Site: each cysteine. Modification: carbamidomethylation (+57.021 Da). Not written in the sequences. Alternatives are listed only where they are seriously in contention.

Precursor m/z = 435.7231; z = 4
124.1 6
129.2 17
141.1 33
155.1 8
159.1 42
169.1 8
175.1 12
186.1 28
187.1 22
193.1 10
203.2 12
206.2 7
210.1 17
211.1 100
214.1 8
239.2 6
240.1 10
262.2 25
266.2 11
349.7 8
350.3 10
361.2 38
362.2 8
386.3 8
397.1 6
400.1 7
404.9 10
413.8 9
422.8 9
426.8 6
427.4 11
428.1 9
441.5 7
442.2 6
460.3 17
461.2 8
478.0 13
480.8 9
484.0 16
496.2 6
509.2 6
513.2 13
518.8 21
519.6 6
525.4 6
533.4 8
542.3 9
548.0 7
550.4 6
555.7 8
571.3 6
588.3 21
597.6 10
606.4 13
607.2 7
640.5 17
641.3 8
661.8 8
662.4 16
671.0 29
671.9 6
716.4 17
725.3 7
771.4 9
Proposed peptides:
1) GENVEKETHQQVVSR (confident)
Modified residues: none
Chemical formula: C71H118N24O27
Calculated monoisotopic mass: 1738.8598 Da
Error: +2.0 ppm
Backbone bonds with an ion: 11 of 14
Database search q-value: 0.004
Measured neutral mass: 1738.863 Da
Termini: one end was not made by the enzyme
Assigned peaks:
124.1 6 none
129.2 17 none
141.1 33 none
155.1 8 none
159.1 42 a2+
169.1 8 b2-H2O+
175.1 12 y1+
186.1 28 none
187.1 22 none
193.1 10 none
203.2 12 none
206.2 7 none
210.1 17 none
211.1 100 none
214.1 8 none
239.2 6 none
240.1 10 none
262.2 25 y2+
266.2 11 none
349.7 8 none
350.3 10 none
361.2 38 y3+
362.2 8 y3+ isotope
386.3 8 none
397.1 6 none
400.1 7 b4+
404.9 10 y10+++
413.8 9 none
422.8 9 none
426.8 6 none
427.4 11 y7++
428.1 9 none
441.5 7 none
442.2 6 none
460.3 17 y4+
461.2 8 none
478.0 13 y8++
480.8 9 none
484.0 16 none
496.2 6 none
509.2 6 none
513.2 13 none
518.8 21 none
519.6 6 none
525.4 6 none
533.4 8 none
542.3 9 y9++
548.0 7 none
550.4 6 none
555.7 8 none
571.3 6 none
588.3 21 y5+
597.6 10 none
606.4 13 y10++
607.2 7 none
640.5 17 none
641.3 8 none
661.8 8 none
662.4 16 none
671.0 29 y11++
671.9 6 none
716.4 17 y6+
725.3 7 none
771.4 9 none

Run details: organism=Sus scrofa domesticus. The study asks which proteins in seminal plasma extracellular vesicles relate to sperm motility in boars. Eight Duroc boars were split into high and low sperm motility groups (four each), and vesicle proteomes were compared by label-free LC-MS/MS alongside whole-transcriptome sequencing. Sample conditions: strain: Duroc; material: seminal plasma extracellular vesicles; method: nano-LC C18, Orbitrap Fusion Lumos, positive mode, data-dependent acquisition. Proteolysis: trypsin. Method used for fragmentation: HCD. MS2 resolution: low (0.5 m/z tolerance).